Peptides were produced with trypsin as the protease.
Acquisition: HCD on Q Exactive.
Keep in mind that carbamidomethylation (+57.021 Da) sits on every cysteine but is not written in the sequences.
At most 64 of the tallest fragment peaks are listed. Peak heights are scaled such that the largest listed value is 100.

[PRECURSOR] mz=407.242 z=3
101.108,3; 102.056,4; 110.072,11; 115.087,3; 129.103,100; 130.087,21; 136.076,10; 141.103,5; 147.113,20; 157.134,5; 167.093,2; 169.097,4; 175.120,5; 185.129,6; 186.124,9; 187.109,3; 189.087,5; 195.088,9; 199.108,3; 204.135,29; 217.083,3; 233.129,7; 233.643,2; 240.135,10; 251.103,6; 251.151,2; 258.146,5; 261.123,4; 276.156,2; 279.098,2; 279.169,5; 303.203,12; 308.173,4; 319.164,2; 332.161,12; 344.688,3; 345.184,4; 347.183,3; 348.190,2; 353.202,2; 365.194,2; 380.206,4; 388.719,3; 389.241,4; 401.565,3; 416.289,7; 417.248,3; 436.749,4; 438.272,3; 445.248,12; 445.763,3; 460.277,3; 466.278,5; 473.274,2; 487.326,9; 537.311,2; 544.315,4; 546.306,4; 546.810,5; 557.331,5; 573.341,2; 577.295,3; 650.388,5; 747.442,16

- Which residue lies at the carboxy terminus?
  Lysine (K)

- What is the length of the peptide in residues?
  It contains 11 residues.

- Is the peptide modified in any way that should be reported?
  No, nothing to report.

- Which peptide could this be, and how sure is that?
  {"KSEKPYALVGK": "99%"}

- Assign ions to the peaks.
  101.11 [a(1)], 102.06 [immonium E], 129.10 [y(1)-H2O], 130.09 [y(1)-NH3], 136.08 [immonium Y], 147.11 [y(1)], 186.12 [y(2)-H2O], 187.11 [y(2)-NH3], 199.11 [b(2)-NH3], 204.14 [y(2)], 303.20 [y(3)], 332.16 [int. PYA], 348.19 [int. YAL], 401.57 [p-NH3^3], 416.29 [y(4)], 438.27 [y(8)^2], 445.25 [int. PYAL], 473.27 [b(4)], 487.33 [y(5)], 544.32 [int. PYALV], 546.31 [y(10)^2], 546.81 [y(10)^2 13C], 650.39 [y(6)], 747.44 [y(7)]

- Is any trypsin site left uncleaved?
  The sequence shows 1: after K1.